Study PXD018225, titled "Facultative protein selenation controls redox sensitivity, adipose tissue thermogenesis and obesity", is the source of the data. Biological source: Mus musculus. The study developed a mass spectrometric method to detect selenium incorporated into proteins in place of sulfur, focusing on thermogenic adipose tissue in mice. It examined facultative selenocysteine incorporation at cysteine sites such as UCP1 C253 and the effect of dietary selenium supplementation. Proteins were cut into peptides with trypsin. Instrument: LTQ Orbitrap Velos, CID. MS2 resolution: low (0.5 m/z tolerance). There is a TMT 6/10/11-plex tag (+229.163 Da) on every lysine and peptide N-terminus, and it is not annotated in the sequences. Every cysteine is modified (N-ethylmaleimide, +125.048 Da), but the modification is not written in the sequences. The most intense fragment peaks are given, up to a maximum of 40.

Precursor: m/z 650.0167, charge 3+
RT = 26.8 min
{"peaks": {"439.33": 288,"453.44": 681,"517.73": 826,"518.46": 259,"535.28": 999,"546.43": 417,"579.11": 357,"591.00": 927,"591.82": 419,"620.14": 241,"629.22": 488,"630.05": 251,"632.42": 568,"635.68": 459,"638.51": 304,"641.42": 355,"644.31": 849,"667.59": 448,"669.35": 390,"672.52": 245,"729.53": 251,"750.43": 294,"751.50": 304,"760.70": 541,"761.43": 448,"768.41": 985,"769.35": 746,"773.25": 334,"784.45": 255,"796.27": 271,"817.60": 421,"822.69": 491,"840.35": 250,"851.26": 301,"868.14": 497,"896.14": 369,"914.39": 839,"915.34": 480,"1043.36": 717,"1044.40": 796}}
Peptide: QPITVHEGQNICVR
Reliability: 0.99
Elemental formula: C81[13C]4H139N24[15N]O25S; Calculated mass: 1947.0199 Da; Error: +4.3 ppm; Share of listed intensity explained: 45%; From protein: Protein arginine N-methyltransferase 5 (Prmt5, Q8CIG8); Protein's organism: Mus musculus; Measured neutral mass: 1947.028 Da
Assignments: b6²⁺ = 453.44 | b7²⁺ = 517.73 | b8²⁺ = 546.43 | y9²⁺ = 591.00 | p-H2O³⁺ = 644.31 | b10²⁺ = 667.59 | b4 = 669.35 | y5 = 729.53 | b5-H2O = 750.43 | b5 = 768.41 | y13²⁺ = 796.27 | y6-NH3 = 840.35 | y7 = 914.39 | y7 13C = 915.34 | y8 = 1043.36